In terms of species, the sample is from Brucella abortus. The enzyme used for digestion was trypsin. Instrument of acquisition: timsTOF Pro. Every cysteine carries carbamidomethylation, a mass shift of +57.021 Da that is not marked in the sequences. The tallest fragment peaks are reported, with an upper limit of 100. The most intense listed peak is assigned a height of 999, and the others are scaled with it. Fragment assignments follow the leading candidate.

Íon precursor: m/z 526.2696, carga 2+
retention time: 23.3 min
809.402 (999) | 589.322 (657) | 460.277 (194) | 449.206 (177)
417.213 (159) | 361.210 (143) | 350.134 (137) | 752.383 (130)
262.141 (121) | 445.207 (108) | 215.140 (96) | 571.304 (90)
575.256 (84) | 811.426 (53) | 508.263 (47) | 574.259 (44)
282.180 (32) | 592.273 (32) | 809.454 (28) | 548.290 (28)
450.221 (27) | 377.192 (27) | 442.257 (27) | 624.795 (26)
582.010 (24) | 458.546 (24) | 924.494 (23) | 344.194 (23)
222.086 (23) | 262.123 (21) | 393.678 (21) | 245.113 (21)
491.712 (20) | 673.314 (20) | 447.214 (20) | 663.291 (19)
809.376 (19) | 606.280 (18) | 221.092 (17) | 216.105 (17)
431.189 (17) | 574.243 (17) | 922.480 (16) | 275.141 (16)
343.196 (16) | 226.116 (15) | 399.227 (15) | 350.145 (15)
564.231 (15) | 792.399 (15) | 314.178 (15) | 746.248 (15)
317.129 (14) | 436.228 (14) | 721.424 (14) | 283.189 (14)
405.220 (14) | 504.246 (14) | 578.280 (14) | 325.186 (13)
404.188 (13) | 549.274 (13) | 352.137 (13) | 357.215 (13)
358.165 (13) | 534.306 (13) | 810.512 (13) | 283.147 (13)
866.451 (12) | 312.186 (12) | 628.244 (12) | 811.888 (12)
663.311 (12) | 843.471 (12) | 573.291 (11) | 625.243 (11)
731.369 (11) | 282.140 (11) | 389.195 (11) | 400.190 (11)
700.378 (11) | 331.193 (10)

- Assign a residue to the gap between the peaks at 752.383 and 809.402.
  The spacing of 57.019 matches glycine (G), whose residue mass is 57.021.

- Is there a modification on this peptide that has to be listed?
  Negative.

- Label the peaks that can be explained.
  262.141 [y2 +DK], 361.210 [y3 +V], 460.277 [y4 +V], 589.322 [y5 +E], 752.383 [y6 +Y], 809.402 [y7 +G], 922.480 [y8 +I], 592.273 [b5], 245.113 [y2-NH3], 343.196 [y3-H2O], 571.304 [y5-H2O], 282.140 [b3-H2O], 445.207 [b4-H2O], 574.243 [b5-H2O], 673.314 [b6-H2O], 215.140 [a2], 221.092 [int(GY)], 350.134 [int(GYE)], 449.206 [int(GYEV)]

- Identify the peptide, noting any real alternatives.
  EIGYEVVDK, probability 99%

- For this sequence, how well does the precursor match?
  That is an error of +1.2 ppm, since the calculated m/z is 526.2689.

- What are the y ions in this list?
  y2, y3, y4, y5, y6, y7 and y8.

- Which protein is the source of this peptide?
  Leu/Ile/Val-binding protein homolog 4 (BruAb2_0024, Q57A58), residues 199 to 207.

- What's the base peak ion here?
  What appears at m/z 809.402 is y7, namely the last 7 residues (GYEVVDK), charge 1+.